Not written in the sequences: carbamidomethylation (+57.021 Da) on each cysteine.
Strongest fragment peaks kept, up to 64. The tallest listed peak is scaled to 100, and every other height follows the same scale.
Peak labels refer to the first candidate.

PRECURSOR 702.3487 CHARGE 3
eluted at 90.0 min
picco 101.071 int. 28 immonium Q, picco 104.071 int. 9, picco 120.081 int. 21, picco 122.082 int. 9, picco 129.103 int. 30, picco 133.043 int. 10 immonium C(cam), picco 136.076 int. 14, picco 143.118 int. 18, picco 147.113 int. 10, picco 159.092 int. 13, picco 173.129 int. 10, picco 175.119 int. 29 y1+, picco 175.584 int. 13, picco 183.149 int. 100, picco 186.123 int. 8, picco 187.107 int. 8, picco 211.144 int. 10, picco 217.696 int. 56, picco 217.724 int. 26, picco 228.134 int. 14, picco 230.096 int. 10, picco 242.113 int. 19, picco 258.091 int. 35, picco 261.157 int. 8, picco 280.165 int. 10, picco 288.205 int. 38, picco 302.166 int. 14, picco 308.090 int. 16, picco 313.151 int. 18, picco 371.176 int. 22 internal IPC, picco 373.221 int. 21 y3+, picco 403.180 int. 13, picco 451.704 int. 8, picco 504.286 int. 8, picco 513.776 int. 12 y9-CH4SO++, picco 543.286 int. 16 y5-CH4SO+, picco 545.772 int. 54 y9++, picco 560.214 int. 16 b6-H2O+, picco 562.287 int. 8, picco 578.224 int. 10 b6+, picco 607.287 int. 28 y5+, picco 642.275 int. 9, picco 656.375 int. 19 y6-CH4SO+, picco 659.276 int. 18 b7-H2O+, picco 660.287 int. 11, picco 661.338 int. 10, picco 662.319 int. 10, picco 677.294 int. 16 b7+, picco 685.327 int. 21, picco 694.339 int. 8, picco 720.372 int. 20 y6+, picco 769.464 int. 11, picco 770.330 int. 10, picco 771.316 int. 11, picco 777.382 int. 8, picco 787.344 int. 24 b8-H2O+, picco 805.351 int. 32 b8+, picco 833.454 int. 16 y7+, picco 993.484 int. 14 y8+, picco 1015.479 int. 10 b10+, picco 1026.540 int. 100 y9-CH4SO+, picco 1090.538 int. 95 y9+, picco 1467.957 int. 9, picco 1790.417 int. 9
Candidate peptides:
#1 GSQM(+15.99)GTVQPIPCLLSM(+15.99)PTR, 0.40
#2 something unlisted, 0.60
Observed mass: 2104.024 Da

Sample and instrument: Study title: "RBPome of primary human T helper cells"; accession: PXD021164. Biological source: Homo sapiens. The proteins underwent trypsin digestion. Spectra were acquired by HCD fragmentation; the instrument was Q Exactive HF.